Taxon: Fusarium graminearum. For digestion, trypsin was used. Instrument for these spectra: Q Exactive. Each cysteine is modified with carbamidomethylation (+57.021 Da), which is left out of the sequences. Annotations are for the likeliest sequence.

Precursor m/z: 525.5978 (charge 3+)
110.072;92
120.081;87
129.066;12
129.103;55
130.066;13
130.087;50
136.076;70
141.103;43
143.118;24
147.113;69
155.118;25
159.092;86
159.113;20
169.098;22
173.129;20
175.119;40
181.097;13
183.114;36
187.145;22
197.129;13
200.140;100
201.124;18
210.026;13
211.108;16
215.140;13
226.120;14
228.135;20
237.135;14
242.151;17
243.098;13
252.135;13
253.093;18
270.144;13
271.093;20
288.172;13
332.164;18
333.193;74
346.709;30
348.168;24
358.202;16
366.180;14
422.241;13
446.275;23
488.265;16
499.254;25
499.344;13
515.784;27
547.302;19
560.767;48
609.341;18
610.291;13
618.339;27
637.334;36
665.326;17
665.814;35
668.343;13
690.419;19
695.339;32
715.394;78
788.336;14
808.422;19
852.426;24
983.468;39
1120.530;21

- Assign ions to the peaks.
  {"147.113": "y1 +K", "333.193": "y2 +W", "446.275": "y3 +L", "609.341": "y4 +Y", "852.426": "y6 +EN", "983.468": "y7 +M", "1120.530": "y8 +H", "560.767": "y8++", "228.135": "b2 +NL", "129.103": "y1-H2O", "130.087": "y1-NH3", "665.326": "y10-H2O++", "665.814": "y10-NH3++", "211.108": "b2-NH3", "200.140": "a2", "237.135": "VH internal", "242.151": "LQ internal", "110.072": "immonium H", "136.076": "immonium Y", "159.092": "immonium W"}

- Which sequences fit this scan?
  NLQVHMENYLWK
Assignment confidence: 99%

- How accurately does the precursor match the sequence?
  Expected m/z 525.5977; deviation +0.3 ppm.

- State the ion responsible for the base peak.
  The peak at m/z 200.140 belongs to a2, i.e. the first 2 residues (NL), charge 1+, minus CO.

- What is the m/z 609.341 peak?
  Peak at m/z 609.341, assigned y4: the last 4 residues (YLWK), charge 1+.

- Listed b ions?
  b2.